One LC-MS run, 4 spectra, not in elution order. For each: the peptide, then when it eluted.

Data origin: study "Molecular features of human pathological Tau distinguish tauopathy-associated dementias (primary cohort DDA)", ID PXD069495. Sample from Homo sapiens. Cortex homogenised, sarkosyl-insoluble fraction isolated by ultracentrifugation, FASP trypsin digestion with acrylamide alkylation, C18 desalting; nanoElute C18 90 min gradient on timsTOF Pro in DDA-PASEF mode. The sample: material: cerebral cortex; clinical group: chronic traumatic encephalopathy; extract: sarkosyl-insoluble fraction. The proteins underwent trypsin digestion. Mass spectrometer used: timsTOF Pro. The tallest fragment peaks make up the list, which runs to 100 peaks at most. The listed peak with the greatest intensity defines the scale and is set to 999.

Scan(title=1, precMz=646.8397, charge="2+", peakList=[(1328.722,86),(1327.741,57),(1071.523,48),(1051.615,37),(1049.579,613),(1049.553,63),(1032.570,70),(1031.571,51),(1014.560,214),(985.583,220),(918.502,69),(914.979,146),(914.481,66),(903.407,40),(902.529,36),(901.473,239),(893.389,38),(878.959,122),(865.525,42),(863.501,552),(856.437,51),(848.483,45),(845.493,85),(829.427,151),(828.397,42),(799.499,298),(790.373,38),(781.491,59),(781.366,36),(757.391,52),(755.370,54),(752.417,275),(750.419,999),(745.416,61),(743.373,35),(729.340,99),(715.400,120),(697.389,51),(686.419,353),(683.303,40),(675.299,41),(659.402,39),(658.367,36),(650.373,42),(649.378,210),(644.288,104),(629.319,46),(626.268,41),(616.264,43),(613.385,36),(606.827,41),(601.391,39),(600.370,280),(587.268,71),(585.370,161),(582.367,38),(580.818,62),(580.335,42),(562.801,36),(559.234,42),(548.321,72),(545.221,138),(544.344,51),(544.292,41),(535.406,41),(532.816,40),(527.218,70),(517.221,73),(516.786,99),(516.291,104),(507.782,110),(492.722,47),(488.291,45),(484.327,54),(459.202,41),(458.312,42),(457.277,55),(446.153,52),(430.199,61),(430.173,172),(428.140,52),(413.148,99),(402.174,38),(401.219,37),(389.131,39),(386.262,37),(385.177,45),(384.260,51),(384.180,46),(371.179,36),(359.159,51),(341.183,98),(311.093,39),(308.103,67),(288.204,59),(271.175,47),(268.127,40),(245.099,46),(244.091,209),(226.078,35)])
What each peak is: 244.091 (b2+), 271.175 (y2-NH3+), 288.204 (y2+), 384.260 (y3-NH3+), 401.219 (internal WLT), 402.174 (a3+), 413.148 (b3-NH3+), 430.173 (b3+), 484.327 (y4-CH4SO+), 516.291 (y8-H2O++), 516.786 (y8-NH3++), 548.321 (y4+), 580.818 (y9-NH3++), 585.370 (y5-CH4SO+), 649.378 (y5+), 686.419 (y6-CH4SO+), 750.419 (y6+), 799.499 (y7-CH4SO+), 845.493 (y7-H2O+), 863.501 (y7+), 985.583 (y8-CH4SO+), 1031.571 (y8-H2O+), 1032.570 (y8-NH3+), 1049.579 (y8+)
Match: DQWLTTM[Oxidation]LLR 0.99
RT (min): 74.5

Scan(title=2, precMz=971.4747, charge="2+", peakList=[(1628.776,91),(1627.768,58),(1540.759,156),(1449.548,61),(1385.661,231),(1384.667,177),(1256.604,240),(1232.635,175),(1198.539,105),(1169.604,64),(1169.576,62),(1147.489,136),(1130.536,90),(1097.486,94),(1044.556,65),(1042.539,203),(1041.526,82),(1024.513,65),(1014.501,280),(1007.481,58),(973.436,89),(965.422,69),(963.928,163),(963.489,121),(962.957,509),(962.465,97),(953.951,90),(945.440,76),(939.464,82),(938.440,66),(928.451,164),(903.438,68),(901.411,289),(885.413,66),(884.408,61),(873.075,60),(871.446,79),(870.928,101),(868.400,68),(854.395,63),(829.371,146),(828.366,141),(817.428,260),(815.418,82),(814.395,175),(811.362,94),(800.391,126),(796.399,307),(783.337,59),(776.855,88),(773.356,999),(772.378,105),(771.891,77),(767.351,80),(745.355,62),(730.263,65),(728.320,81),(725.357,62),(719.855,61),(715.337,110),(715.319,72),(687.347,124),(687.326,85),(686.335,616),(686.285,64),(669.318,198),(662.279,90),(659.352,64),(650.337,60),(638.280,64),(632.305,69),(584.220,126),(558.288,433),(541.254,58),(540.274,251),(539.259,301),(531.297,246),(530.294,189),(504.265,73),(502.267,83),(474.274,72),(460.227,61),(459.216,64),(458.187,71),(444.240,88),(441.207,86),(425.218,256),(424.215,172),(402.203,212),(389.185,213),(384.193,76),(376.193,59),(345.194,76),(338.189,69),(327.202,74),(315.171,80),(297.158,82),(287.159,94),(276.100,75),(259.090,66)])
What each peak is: 297.158 (b3-H2O+), 315.171 (b3+), 338.189 (y2+), 384.193 (b4-H2O+), 402.203 (b4+), 425.218 (y3+), 441.207 (b5-H2O+), 459.216 (b5+), 530.294 (a6+), 539.259 (y4+), 540.274 (b6-H2O+), 541.254 (b6-NH3+), 558.288 (b6+), 669.318 (b7-NH3+), 686.335 (b7+), 773.356 (y6+), 800.391 (b8+), 814.395 (y14++), 870.928 (y15++), 901.411 (y7+), 928.451 (b9+), 962.465 (parent-H2O++), 962.957 (parent-NH3++), 1014.501 (y8+), 1024.513 (b10-NH3+), 1041.526 (b10+), 1169.604 (b11+), 1256.604 (b12+), 1384.667 (y11+), 1385.661 (b13-H2O+), 1540.759 (y13+), 1627.768 (y14+), 1628.776 (y14+ 13C)
Match: NSLSGVQNQLQSFNSYR 0.99
RT (min): 61.9

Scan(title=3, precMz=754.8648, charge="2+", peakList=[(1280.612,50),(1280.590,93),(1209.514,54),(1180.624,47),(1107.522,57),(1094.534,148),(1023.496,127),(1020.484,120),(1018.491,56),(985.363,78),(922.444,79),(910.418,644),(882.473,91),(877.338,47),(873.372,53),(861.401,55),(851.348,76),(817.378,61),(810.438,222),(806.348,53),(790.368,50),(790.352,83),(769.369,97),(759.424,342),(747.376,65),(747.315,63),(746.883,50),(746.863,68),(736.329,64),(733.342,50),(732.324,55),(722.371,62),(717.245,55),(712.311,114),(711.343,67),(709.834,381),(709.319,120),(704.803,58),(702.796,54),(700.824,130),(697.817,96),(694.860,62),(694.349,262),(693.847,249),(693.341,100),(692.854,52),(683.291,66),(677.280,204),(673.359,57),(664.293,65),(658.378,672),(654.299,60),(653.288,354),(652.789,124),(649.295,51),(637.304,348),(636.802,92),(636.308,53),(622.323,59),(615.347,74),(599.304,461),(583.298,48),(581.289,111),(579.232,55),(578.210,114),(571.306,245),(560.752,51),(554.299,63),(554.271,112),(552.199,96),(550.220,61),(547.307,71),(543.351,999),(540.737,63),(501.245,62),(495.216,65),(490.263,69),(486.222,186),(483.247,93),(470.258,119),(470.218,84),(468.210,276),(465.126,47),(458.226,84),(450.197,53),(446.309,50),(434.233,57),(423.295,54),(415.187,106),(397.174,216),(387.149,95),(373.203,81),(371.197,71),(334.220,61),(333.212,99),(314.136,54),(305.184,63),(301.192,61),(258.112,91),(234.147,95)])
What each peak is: 234.147 (y2+), 314.136 (internal TDP), 333.212 (y3+), 397.174 (b4-H2O+), 415.187 (b4+), 458.226 (a5+), 465.126 (internal C[Trioxidation]TDP), 468.210 (b5-H2O+), 486.222 (b5+), 543.351 (y5+), 571.306 (a6+), 581.289 (b6-H2O+), 599.304 (b6+), 658.378 (y6+), 759.424 (y7+), 851.348 (b8+), 910.418 (y8+), 1023.496 (y9+), 1094.534 (y10+), 1280.612 (y12+)
Match: EVGEAIC[Trioxidation]TDPLVSK 0.90
RT (min): 62.0

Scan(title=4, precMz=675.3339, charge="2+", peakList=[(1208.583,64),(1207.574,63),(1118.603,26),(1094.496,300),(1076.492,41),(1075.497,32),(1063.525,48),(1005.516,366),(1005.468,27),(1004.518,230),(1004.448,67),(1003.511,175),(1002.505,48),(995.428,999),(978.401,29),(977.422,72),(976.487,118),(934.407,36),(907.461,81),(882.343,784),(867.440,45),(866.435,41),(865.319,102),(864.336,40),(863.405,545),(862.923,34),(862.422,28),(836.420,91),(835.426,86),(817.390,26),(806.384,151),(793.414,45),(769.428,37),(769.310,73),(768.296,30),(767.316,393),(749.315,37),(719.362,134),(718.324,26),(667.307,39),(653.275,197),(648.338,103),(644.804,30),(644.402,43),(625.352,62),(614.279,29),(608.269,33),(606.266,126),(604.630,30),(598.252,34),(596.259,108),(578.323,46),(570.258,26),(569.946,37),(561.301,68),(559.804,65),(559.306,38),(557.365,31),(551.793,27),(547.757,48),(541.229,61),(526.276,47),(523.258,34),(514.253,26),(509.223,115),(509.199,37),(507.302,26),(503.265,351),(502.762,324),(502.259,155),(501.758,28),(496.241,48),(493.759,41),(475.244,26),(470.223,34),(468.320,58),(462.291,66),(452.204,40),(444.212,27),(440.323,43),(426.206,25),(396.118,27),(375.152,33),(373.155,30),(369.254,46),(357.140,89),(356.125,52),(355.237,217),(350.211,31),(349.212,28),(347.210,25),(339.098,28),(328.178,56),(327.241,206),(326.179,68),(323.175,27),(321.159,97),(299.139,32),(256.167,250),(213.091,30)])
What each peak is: 256.167 (b3+), 321.159 (y2+), 327.241 (a4+), 355.237 (b4+), 375.152 (y7-H2O++), 440.323 (a5+), 452.204 (y3+), 468.320 (b5+), 509.223 (y4+), 547.757 (y10++), 596.259 (y5+), 653.275 (y6+), 749.315 (y7-H2O+), 767.316 (y7+), 864.336 (y8-H2O+), 865.319 (y8-NH3+), 882.343 (y8+), 977.422 (y9-H2O+), 978.401 (y9-NH3+), 995.428 (y9+), 1076.492 (y10-H2O+), 1094.496 (y10+), 1207.574 (y11+), 1208.583 (y11+ 13C)
Match: AALVIDNGSGMC[Propionamide]K 0.99
RT (min): 39.2